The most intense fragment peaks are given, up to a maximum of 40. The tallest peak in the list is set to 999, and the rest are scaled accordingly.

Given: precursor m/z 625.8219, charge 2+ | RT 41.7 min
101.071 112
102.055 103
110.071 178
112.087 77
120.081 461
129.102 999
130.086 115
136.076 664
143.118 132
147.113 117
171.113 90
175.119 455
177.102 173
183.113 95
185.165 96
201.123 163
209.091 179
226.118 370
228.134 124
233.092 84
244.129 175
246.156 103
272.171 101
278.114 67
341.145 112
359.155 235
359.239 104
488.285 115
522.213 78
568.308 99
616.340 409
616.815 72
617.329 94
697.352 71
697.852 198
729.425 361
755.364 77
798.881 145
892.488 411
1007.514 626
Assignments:
  175.119 y1
  246.156 y2
  359.239 y3
  488.285 y4
  616.340 y5
  729.425 y6
  892.488 y7
  1007.514 y8
  568.308 y9^2+
  244.129 b2
  359.155 b3
  226.118 b2-H2O
  341.145 b3-H2O
  616.815 parent-H2O^2+
  101.071 imm Q
  102.055 imm E
  112.087 imm R-NH3
  136.076 imm Y
Suggested sequence: DKDYIQELAR (confident, 99%)
Mods: none
Precursor error: -0.8 ppm
Matched intensity: 55%
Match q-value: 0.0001
Precursor neutral mass: 1249.629 Da
Order taken from the database: none

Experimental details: The sample was obtained from Moorella thermoacetica ATCC 39073. Recorded for this sample: strain: ATCC 39073; material: spores; treatment: sporulation at 55 °C; medium: meat liver agar; extract: total spore protein extract. Digestion enzyme: trypsin. Spectra were acquired by HCD fragmentation; the instrument was Exactive Plus.